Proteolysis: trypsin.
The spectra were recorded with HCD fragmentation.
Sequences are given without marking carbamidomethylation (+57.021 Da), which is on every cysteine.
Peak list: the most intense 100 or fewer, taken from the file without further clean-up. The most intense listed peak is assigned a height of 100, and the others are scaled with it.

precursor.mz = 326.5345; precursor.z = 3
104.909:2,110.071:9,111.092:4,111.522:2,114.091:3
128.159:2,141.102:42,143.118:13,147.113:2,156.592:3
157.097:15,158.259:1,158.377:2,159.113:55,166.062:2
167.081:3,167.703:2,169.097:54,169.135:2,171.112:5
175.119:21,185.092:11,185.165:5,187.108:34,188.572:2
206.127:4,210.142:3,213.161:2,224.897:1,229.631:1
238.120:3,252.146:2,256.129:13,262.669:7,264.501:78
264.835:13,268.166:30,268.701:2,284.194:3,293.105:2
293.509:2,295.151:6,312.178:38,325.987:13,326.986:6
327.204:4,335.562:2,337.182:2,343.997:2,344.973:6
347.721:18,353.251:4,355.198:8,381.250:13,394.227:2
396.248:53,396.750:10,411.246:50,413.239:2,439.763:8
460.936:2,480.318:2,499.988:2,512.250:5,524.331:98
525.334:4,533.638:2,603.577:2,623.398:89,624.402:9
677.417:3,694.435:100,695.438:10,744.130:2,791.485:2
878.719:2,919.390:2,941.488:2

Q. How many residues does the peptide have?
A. 9 residues.

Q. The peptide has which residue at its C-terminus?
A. R, arginine.

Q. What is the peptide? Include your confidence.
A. VSPAVLVHR
Confidence in the match: 0.99
Other contenders: none found

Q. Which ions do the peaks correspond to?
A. y1 +R at 175.119; y2 +H at 312.178; y2^2+ at 156.592; y3 +V at 411.246; y3^2+ at 206.127; y4 +L at 524.331; y4^2+ at 262.669; y5 +V at 623.398; y6 +A at 694.435; y6^2+ at 347.721; y7 +P at 791.485; y7^2+ at 396.248; y7^3+ at 264.501; y8^2+ +S at 439.763; b2 +VS at 187.108; b4 +PA at 355.198; y2-NH3 at 295.151; b2-H2O at 169.097; a2 at 159.113; a4 at 327.204; internal AV-CO at 143.118; internal SP-CO at 157.097; internal SP-H2O at 167.081; internal AV at 171.112; internal SP at 185.092; internal VL-CO at 185.165; internal VL at 213.161; internal SPA-H2O at 238.120; internal SPA at 256.129; internal PAV at 268.166; internal AVL at 284.194; internal PAVL at 381.250; internal PAVLV at 480.318; Imm-H at 110.071; y7^3+ isotope at 264.835; y7^2+ isotope at 396.750; y4 isotope at 525.334; y5 isotope at 624.402; y6 isotope at 695.438